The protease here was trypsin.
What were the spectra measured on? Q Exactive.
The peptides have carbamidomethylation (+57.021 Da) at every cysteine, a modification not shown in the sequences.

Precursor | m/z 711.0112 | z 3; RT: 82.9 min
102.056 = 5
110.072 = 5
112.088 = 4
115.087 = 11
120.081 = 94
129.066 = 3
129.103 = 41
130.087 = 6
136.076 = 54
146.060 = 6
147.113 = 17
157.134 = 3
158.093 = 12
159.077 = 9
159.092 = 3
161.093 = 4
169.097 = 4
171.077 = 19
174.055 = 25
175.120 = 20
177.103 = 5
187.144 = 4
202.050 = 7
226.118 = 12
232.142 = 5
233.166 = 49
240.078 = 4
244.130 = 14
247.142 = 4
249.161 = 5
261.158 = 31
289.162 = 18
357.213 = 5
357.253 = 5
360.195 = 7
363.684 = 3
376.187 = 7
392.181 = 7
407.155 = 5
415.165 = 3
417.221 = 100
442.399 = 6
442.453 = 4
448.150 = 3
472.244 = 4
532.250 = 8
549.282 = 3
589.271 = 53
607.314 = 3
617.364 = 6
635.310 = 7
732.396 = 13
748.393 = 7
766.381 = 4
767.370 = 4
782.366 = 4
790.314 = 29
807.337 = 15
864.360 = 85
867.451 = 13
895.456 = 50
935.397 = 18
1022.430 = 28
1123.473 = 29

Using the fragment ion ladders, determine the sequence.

At charge 3+, a precursor m/z of 711.0112 gives a neutral mass of 2130.012 Da.

y series | from C-terminus | start H2O + H+ (19.018):
y1 175.120: +156.102 = R
y2 232.142: +57.022 = G
y3 289.162: +57.020 = G
y4 360.195: +71.033 = A
y5 417.221: +57.026 = G
y6 532.250: +115.029 = D
y7 589.271: +57.021 = G
y? 807.337: +218.066 = a mass that would fit A + M(+15.99), or M + S
y? 864.360: +57.023 = G
y? 935.397: +71.037 = A
y? 1022.430: +87.033 = S
y? 1123.473: +101.043 = T
Between the last y ion and the whole peptide (MH+): 1007.55 = a stretch that the mass alone does not identify

For the b series, read from the N-terminus and start from a proton (1.007):
b2 261.158: +260.151 = a mass that would fit F + L/I
b3 376.187: +115.029 = D
b5 617.364: +241.177 = a mass that would fit K + L/I
b6 732.396: +115.032 = D
b7 895.456: +163.060 = Y

Given the precursor mass, the b ion at 895.456 and the y ion at 1123.473 break bonds that are 113.10 apart: L/I

Combined: [gap 260.151]D[gap 241.177]DYLTSAG[gap 218.066]GDGAGGR. These steps give only the mass of each gap. Mass does not tell L from I, so L stands for either.

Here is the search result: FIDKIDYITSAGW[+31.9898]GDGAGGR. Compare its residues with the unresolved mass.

260.151 = FI (calculated 260.152)
241.177 = KI (calculated 241.179)
218.066 = W[+31.9898] (calculated 218.069)
Whole peptide: calculated 2130.002 Da, measured 2130.012.

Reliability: 90%
Peaks accounted for: 112.088 -> imm(R-NH3) | 120.081 -> imm(F) | 129.066 -> internal-AG | 136.076 -> imm(Y) | 158.093 -> y1-NH3 | 159.077 -> internal-SA | 159.092 -> imm(W) | 175.120 -> y1 | 232.142 -> y2 | 233.166 -> a2 | 244.130 -> b4-NH3++ | 261.158 -> b2 | 289.162 -> y3 | 357.213 -> internal-IDK | 360.195 -> y4 | 376.187 -> b3 | 392.181 -> internal-IDY | 417.221 -> y5 | 472.244 -> internal-DKID | 532.250 -> y6 | 589.271 -> y7 | 617.364 -> b5 | 732.396 -> b6 | 790.314 -> y8-NH3 | 807.337 -> y8 | 864.360 -> y9 | 895.456 -> b7 | 935.397 -> y10 | 1022.430 -> y11 | 1123.473 -> y12